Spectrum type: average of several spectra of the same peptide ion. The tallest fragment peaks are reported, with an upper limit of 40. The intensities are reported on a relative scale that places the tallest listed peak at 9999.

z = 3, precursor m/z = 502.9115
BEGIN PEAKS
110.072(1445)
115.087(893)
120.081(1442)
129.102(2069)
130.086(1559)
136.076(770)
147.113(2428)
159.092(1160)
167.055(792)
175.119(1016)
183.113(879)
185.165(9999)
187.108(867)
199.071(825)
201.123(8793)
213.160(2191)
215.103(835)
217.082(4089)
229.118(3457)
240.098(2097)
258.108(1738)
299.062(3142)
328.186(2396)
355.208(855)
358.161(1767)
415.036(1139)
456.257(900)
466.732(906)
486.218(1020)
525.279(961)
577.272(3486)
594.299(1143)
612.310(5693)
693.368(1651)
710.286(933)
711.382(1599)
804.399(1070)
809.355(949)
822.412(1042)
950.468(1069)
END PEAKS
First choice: LVDIEQVSSTH(+79.97)AK (probable, 90%)
Modified residues: phosphorylation on H11; Calculated mass: 1505.7127 Da; Protein match: DNA-directed RNA polymerase subunit alpha (rpoA, P0A7Z4); Residues: 13-25; Species: Escherichia coli; Order not fixed by the main ion series: L1-V2, I4-Q6, S8-A12
Peak labels:
| m/z | ion |
|---|---|
| 185.165 | a2 |
| 201.123 | y2-NH3 |
| 147.113 | y1 |
| 328.186 | b3 |
| 213.160 | b2 |
| 129.102 | y1-H2O |
| 358.161 | DIE internal |
| 130.086 | y1-NH3 |
| 110.072 | Imm-H |
| 486.218 | DIEQ internal |
| 809.355 | y7 |
| 710.286 | y6 |

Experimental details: Biological source: Escherichia coli. Note that fragmentation was by HCD.